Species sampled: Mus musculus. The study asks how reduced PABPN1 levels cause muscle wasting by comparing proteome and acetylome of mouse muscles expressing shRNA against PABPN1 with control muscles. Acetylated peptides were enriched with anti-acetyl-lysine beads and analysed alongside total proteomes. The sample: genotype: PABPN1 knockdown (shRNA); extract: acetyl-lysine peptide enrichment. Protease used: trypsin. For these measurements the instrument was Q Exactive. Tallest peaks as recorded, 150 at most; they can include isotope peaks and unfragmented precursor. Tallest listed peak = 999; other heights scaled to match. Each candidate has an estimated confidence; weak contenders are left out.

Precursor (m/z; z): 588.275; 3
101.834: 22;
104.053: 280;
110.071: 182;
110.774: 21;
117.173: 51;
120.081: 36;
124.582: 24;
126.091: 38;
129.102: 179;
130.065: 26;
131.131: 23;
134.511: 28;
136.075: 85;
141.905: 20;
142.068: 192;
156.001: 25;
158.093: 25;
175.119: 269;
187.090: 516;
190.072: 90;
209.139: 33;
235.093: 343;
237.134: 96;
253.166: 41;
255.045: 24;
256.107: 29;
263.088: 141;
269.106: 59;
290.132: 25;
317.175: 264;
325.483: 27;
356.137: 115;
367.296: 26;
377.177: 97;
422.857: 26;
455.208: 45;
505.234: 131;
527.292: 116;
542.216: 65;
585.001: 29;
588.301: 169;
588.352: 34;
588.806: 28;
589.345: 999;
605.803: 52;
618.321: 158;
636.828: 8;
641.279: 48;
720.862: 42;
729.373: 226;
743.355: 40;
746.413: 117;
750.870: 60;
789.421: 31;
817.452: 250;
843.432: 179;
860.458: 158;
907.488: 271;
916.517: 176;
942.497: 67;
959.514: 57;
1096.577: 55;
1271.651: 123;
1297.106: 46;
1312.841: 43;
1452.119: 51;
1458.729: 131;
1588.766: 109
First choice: no peptide assigned